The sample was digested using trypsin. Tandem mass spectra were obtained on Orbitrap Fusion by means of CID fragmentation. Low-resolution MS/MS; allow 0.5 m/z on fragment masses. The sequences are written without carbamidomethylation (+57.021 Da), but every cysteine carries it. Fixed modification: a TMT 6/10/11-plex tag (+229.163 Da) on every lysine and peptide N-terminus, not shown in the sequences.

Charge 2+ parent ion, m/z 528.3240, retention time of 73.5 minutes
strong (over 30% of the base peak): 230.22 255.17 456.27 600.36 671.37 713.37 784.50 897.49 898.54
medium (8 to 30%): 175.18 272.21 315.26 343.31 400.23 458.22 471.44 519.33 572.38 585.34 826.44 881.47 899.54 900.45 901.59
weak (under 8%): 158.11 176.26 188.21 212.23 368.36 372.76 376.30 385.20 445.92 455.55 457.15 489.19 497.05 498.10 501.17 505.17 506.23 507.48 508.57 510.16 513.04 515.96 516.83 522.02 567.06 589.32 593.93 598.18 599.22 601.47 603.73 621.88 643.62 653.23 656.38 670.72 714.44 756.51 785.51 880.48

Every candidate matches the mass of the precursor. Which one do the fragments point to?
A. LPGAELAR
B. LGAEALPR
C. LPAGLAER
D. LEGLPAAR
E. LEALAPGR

It is B, LGAEALPR. The number of matched b and y ions is 5 for A, 14 for B, 4 for C, 4 for D and 7 for E.

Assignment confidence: firm
Annotated peaks:
y1-NH3	158.11
y1	175.18
y2-NH3	255.17
y2	272.21
a1	315.26
b1	343.31
y3	385.20
b2	400.23
y4	456.27
y4 iso1	457.15
b3	471.44
p-H2O 2+	519.33
a4	572.38
y5	585.34
b4	600.36
b4 iso1	601.47
y6	656.38
b5	671.37
y7	713.37
y7 iso1	714.44
a6	756.51
b6	784.50
b6 iso1	785.51
b7	881.47